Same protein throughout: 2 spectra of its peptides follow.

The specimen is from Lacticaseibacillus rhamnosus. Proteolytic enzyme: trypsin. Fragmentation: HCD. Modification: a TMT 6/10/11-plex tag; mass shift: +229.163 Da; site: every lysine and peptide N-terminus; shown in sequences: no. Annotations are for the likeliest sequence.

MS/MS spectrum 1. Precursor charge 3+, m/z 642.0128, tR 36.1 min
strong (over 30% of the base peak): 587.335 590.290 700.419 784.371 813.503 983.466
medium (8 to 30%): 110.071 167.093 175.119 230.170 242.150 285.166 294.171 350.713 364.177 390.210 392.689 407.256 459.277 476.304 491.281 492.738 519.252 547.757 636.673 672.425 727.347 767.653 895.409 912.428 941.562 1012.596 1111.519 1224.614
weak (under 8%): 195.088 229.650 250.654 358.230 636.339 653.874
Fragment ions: [(175.12, "y1 +R"), (390.21, "y3 +SQ"), (519.25, "y4 +E"), (590.29, "y5 +A"), (727.35, "y6 +H"), (364.18, "y6++"), (784.37, "y7 +G"), (392.69, "y7++"), (912.43, "y8 +Q"), (983.47, "y9 +A"), (1111.52, "y10 +Q"), (1224.61, "y11 +L"), (358.23, "b1 +Q"), (459.28, "b2 +T"), (587.34, "b3 +Q"), (700.42, "b4 +I"), (813.50, "b5 +L"), (941.56, "b6 +Q"), (1012.60, "b7 +A"), (285.17, "y2-H2O"), (895.41, "y8-NH3"), (547.76, "y10-NH3++"), (672.43, "a4"), (636.34, "prec-NH3+++"), (167.09, "int. GH-CO"), (195.09, "int. GH"), (242.15, "int. QI"), (110.07, "imm. H"), (230.17, "whole tag"), (636.67, "prec-NH3+++ M+1")]
Candidate: QTQILQAQGHAESQR
Probability correct: 99%

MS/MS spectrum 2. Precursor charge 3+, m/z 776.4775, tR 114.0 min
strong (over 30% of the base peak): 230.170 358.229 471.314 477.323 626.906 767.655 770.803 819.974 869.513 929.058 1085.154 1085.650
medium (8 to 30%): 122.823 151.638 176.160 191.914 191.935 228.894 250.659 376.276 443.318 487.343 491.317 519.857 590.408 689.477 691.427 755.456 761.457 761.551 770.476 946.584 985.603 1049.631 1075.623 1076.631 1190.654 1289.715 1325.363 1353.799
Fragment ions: [(376.28, "y1 +K"), (477.32, "y2 +T"), (590.41, "y3 +I"), (689.48, "y4 +V"), (946.58, "y6 +QE"), (1075.62, "y7 +E"), (1190.65, "y8 +D"), (1289.72, "y9 +V"), (929.06, "y12++ +PLK"), (985.60, "y13++ +I"), (358.23, "b1 +Q"), (471.31, "b2 +I"), (519.86, "b5++ +PLK"), (626.91, "b7++ +VD"), (691.43, "b8++ +E"), (755.46, "b9++ +Q"), (819.97, "b10++ +E"), (869.51, "b11++ +V"), (443.32, "a2"), (770.48, "prec-H2O+++"), (770.80, "prec-NH3+++"), (230.17, "whole tag"), (1076.63, "y7 M+1")]
Candidate: QIPLKVDEQEVITK
Probability correct: 99%

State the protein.
SPFH/Band 7/PHB domain protein (BWR10_05005, A0A0E3D2H9).

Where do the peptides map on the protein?
QIPLKVDEQEVITK (67-80), QTQILQAQGHAESQR (220-234).

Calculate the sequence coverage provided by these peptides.
Covered: 29 of 310 residues = 9%.